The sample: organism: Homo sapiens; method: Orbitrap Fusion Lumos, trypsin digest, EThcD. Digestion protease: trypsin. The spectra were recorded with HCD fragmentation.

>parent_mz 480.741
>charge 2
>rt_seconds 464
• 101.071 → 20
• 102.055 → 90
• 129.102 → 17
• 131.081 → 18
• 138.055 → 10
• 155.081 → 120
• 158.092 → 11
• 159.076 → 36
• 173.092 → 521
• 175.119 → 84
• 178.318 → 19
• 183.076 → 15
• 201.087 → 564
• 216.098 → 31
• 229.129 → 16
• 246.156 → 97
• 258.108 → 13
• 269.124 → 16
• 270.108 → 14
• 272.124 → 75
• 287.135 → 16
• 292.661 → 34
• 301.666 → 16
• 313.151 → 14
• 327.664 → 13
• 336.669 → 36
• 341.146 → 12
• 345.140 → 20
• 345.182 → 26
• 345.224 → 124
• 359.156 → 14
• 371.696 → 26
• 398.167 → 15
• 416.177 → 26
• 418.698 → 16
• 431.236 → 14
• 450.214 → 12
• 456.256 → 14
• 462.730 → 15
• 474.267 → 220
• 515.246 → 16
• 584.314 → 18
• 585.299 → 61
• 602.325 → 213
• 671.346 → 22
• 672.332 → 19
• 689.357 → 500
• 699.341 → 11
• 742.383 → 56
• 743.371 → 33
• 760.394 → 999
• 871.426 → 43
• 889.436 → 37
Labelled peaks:
mz,ion
101.071,Q immonium
102.055,E immonium
131.081,internal AS-CO
158.092,y1-NH3
159.076,internal AS
173.092,a2
175.119,y1
183.076,b2-H2O
201.087,b2
216.098,internal SQ
229.129,y2-NH3
246.156,y2
258.108,internal QE
269.124,internal ASQ-H2O
272.124,b3
287.135,internal ASQ
292.661,y5-H2O^2
301.666,y5^2
336.669,y6-NH3^2
341.146,b4-H2O
345.140,internal SQE
345.182,y6^2
345.224,y3
359.156,b4
371.696,y7-H2O^2
416.177,internal EASQ
456.256,y4-H2O
474.267,y4
584.314,y5-H2O
585.299,y5-NH3
602.325,y5
671.346,y6-H2O
672.332,y6-NH3
689.357,y6
742.383,y7-H2O
743.371,y7-NH3
760.394,y7
871.426,y8-H2O
889.436,y8
Rank 1: AEASQEVAR, high, 99%
Monoisotopic mass: 959.4672 Da; Intensity explained: 93%; Residues the ladder does not order: none